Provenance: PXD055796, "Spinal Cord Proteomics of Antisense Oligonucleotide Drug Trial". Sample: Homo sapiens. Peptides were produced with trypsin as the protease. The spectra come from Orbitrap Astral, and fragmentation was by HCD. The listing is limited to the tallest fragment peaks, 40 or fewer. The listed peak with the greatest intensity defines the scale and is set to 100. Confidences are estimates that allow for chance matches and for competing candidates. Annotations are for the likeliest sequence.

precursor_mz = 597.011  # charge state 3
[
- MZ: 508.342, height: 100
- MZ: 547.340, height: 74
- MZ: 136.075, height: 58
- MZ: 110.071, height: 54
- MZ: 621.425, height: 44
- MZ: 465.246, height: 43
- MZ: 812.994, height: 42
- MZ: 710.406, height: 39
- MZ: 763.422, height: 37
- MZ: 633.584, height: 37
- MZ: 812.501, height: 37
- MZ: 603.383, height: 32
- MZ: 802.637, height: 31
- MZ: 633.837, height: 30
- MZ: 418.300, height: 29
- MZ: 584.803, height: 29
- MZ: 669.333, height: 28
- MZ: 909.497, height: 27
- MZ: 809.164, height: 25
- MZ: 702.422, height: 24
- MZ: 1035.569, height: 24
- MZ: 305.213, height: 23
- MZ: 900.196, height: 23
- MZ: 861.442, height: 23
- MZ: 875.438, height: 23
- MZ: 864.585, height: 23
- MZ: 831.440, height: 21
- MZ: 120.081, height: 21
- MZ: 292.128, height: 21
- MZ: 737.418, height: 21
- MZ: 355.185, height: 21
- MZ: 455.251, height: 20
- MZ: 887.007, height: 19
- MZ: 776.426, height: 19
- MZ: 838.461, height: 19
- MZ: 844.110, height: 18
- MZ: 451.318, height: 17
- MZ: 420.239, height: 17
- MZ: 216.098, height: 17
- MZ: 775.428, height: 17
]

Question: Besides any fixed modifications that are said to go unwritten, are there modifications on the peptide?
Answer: Yes, list a TMTpro tag on the N-terminus, carbamidomethylation on C6 and a TMTpro tag on K10.

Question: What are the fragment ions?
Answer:
y1 +K[TMTpro]	451.32
y2 +G	508.34
y3 +L	621.43
b1 +[TMTpro]-L	418.30
b2 +E	547.34
b3 +Y	710.41
b4 +Q	838.46
b5 +A	909.50
Imm-Y	136.08
cleaved tag	305.21

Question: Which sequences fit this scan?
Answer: [TMTpro]-LEYQAC[Carbamidomethyl]VLGK[TMTpro]
Probability: 0.99

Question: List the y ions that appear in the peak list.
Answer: y1, y2 and y3.

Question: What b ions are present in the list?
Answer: b1, b2, b3, b4 and b5.

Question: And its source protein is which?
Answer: Testican-3 (SPOCK3, Q9BQ16), residues 164 to 173.

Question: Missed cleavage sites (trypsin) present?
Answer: None.